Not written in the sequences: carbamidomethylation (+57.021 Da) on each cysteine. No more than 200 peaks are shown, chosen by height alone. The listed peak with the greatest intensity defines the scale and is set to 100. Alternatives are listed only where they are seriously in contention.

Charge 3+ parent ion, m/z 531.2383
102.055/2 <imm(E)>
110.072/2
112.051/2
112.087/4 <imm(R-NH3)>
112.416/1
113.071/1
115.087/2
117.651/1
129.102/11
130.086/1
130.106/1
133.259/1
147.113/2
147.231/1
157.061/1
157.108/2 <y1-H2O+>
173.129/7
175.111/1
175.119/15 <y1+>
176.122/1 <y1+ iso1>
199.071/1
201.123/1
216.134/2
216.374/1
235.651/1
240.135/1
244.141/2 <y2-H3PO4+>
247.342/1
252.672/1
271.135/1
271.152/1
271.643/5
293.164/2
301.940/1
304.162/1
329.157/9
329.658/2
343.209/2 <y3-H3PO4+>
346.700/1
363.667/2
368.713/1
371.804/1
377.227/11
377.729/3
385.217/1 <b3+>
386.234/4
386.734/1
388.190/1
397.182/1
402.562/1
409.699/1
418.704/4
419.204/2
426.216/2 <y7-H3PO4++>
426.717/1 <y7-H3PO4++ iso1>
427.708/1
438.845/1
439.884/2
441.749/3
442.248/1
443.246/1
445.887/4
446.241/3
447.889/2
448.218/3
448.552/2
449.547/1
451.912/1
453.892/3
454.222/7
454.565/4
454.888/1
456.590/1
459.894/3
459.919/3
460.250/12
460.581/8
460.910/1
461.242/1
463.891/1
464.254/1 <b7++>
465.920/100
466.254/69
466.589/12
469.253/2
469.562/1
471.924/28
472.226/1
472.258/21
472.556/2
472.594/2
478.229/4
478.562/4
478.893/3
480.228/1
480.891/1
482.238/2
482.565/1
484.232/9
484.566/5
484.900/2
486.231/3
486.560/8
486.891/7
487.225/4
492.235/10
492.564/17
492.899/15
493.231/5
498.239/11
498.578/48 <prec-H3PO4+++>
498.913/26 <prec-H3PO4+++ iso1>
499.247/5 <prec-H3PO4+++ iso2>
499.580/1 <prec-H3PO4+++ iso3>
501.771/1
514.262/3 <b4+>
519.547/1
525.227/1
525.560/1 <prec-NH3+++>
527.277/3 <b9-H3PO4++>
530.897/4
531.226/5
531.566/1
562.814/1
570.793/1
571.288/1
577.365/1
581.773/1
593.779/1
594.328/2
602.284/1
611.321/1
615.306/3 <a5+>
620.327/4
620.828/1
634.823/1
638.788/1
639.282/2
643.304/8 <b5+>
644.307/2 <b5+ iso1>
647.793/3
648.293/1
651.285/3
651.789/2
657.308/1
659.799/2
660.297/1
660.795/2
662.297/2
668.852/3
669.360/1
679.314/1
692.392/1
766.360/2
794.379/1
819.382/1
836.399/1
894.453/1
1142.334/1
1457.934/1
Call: RVEEEKRGS(+79.97)VS(+79.97)R
Confidence in the match: 99%
Modifications: phosphorylation on S9 and phosphorylation on S11
Elemental formula: C57H104N22O27P2
Precursor mass error: +0.9 ppm
Intensity explained: 19%
Bonds covered: 5 of 11
Precursor neutral mass: 1590.693 Da
Order not fixed by the main ion series: R1-E3, K6-R7, G8-S11

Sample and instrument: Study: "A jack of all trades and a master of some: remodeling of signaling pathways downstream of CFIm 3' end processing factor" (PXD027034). Sample species: Homo sapiens. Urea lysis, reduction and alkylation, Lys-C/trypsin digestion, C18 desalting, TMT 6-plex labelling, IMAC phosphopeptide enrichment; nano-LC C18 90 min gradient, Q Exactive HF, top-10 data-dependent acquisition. Sample conditions: material: cultured cells (cell line). The mass spectrometer used for acquisition was Q Exactive HF.